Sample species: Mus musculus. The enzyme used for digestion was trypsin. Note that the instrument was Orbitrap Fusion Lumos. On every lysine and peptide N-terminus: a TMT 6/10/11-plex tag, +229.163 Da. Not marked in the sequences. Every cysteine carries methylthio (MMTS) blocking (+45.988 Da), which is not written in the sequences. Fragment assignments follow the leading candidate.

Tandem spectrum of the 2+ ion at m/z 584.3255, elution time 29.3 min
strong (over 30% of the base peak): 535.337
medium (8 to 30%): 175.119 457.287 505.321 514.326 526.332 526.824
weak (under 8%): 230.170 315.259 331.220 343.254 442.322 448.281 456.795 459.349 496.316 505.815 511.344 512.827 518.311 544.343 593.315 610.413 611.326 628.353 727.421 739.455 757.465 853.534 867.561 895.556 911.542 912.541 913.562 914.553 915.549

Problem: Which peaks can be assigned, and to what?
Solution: 175.119 -> y1+ | 230.170 -> cleaved tag | 315.259 -> a1+ | 331.220 -> y2+ | 343.254 -> b1+ | 442.322 -> b2+ | 448.281 -> b6-H3PO4++ | 511.344 -> b3-H3PO4+ | 535.337 -> precursor-H3PO4++ | 610.413 -> b4-H3PO4+ | 628.353 -> y5-H3PO4+ | 727.421 -> y6-H3PO4+ | 739.455 -> b5-H3PO4+ | 895.556 -> b6-H3PO4+

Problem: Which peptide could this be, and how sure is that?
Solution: IVS[Phospho]VERR
Confidence: 0.99

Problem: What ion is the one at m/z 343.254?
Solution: mz=343.254; ion=b1+; description=the first residue (I), charge 1+

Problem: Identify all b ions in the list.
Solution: b1 and b2.